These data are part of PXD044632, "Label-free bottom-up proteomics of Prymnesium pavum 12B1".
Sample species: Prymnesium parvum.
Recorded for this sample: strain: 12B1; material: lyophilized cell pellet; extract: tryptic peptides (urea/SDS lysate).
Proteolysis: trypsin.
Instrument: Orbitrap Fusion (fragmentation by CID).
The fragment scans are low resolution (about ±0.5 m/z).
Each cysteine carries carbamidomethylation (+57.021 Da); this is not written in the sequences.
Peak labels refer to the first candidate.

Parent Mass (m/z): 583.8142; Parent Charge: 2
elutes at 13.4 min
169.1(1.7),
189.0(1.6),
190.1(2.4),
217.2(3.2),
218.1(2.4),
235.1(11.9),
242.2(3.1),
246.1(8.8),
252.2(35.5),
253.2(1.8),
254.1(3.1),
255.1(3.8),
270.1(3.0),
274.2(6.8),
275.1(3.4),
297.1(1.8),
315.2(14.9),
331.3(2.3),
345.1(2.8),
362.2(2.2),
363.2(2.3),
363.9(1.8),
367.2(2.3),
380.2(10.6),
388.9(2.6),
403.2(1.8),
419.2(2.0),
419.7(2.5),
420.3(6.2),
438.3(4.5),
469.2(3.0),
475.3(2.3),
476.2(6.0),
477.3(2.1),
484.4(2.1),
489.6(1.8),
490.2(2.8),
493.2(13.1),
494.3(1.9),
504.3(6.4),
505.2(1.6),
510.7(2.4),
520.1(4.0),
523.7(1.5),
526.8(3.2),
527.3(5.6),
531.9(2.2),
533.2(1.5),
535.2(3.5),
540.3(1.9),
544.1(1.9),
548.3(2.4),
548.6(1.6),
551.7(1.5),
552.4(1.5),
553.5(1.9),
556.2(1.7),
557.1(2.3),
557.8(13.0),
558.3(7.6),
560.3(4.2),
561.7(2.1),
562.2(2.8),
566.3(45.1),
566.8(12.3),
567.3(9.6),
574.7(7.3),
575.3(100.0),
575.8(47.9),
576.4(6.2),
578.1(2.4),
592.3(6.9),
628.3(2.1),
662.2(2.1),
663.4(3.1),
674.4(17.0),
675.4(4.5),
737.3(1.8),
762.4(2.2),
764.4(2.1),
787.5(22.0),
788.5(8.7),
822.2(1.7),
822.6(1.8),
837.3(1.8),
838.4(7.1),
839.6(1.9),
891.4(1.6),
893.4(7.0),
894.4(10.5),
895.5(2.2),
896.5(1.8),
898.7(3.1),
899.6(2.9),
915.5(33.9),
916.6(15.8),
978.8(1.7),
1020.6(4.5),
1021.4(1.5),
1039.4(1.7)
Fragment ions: 235.1 [b(2)-17]; 252.2 [b(2)]; 362.2 [b(3)-18]; 363.2 [b(3)-17]; 380.2 [b(3)]; 476.2 [b(4)-17]; 477.3 [b(4)-17 isotope]; 493.2 [b(4)]; 494.3 [b(4) isotope]; 504.3 [y(5)]; 505.2 [y(5) isotope]; 526.8 [y(10)^2+]; 558.3 [y(6)-17]; 575.8 [prec-17^2+]; 592.3 [b(5)]; 663.4 [b(6)]; 674.4 [y(7)]; 675.4 [y(7) isotope]; 764.4 [b(7)]; 787.5 [y(8)]; 788.5 [y(8) isotope]; 915.5 [y(9)]; 916.6 [y(9) isotope]; 1020.6 [b(10)]; 1021.4 [b(10) isotope]
Interpretation: NHQLVATNAAK (firm, 99%)
Modified residues: none
Elemental formula: C49H83N17O16
Precursor error: -5.6 ppm
Residues whose order the peaks leave open: N8-A10